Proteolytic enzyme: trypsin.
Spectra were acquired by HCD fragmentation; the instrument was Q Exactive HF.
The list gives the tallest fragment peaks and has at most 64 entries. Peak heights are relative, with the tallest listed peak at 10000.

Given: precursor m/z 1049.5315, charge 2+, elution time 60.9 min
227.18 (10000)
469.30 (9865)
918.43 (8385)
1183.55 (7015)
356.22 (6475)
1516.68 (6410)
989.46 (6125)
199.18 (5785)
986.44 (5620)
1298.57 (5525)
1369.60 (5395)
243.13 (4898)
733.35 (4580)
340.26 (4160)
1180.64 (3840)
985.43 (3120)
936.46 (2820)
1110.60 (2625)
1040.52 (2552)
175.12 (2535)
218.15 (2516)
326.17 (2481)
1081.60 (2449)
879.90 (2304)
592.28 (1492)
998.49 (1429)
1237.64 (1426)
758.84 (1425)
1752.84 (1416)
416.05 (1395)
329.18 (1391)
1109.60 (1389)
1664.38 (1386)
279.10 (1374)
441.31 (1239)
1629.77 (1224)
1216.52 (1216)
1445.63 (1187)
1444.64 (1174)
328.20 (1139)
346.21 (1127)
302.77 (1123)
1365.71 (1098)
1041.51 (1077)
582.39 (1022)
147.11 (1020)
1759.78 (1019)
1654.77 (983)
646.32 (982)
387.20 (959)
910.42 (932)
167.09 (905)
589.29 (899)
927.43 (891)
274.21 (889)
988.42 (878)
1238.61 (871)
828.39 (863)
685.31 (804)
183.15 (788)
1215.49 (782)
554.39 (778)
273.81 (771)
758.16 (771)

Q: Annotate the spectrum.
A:
- 147.11: y1 +K
- 218.15: y2 +A
- 346.21: y3 +Q
- 589.29: y6 +GGE
- 646.32: y7 +G
- 733.35: y8 +S
- 918.43: y10 +GQ
- 989.46: y11 +A
- 1183.55: y12 +H(+57.02)
- 592.28: y12^2
- 1298.57: y13 +D
- 1369.60: y14 +A
- 685.31: y14^2
- 1516.68: y15 +F
- 758.84: y15^2
- 1629.77: y16 +I
- 879.90: y17^2 +E
- 936.46: y18^2 +I
- 227.18: b2 +LL
- 340.26: b3 +I
- 469.30: b4 +E
- 582.39: b5 +I
- 1109.60: b9
- 1180.64: b10 +A
- 1237.64: b11 +G
- 1365.71: b12 +Q
- 1752.84: b17
- 328.20: y3-H2O
- 329.18: y3-NH3
- 927.43: y18-H2O^2
- 199.18: a2
- 441.31: a4
- 554.39: a5
- 1081.60: a9
- 1040.52: precursor-H2O^2
- 243.13: IE internal
- 356.22: LIE internal

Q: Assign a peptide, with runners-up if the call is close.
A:
1. LLIEIFADH(+57.02)AGQSGGGEQAK	good

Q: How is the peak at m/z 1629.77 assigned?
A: m/z 1629.77 = y16; the last 16 residues (IFADHAGQSGGGEQAK), charge 1+.

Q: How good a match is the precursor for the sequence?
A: Theory gives m/z 1049.5318; the error is then -0.3 ppm.